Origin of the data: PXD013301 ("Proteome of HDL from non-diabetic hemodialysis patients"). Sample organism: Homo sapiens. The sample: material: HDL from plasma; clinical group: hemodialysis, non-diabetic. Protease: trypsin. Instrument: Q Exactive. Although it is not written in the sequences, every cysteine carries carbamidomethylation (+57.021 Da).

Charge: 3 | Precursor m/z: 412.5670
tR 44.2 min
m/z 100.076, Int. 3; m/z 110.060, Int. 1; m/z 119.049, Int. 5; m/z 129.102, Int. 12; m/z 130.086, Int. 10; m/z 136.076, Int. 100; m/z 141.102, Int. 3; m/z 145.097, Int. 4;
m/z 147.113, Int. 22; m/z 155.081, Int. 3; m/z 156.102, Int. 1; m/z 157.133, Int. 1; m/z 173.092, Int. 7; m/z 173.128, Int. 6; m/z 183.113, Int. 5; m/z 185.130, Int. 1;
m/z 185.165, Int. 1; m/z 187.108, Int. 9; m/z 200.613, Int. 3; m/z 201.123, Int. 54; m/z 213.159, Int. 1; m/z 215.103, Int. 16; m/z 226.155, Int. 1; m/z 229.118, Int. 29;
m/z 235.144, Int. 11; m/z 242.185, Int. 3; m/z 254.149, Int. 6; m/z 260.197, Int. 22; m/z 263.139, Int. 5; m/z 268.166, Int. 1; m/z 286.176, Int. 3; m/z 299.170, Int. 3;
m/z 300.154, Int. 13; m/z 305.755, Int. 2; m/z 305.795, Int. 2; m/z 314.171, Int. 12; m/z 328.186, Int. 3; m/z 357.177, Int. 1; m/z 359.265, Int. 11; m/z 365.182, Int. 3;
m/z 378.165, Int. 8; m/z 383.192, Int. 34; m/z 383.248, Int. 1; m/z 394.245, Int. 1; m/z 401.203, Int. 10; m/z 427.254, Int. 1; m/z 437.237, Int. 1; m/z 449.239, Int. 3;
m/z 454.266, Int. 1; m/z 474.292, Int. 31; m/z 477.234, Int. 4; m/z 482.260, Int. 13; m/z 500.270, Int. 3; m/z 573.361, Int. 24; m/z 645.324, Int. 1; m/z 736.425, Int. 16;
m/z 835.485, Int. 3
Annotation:
136.076,imm. Y
201.123,a2
383.192,b4-H2O
474.292,y4
229.118,b2
573.361,y5
260.197,y2
147.113,y1
215.103,int VD
736.425,y6
482.260,b5-H2O
300.154,b3
314.171,int VDV
129.102,y1-H2O
359.265,y3
235.144,int VY-CO
130.086,y1-NH3
401.203,b4
187.108,int VD-CO
378.165,int YVD
173.092,int AT
263.139,int VY
145.097,int AT-CO
477.234,int VYVD
328.186,int DVL
155.081,int AT-H2O
242.185,y2-H2O
500.270,b5
286.176,int LAT
835.485,y7
427.254,int VDVL
157.133,int LA-CO
185.130,int LA
268.166,int LAT-H2O
645.324,b6-H2O
185.165,int VL-CO
213.159,int VL
Candidate: DLATVYVDVLK - near certain
Formula: C57H94N12O18
From protein: Apolipoprotein A-I (APOA1, P02647)
Protein positions: 37-47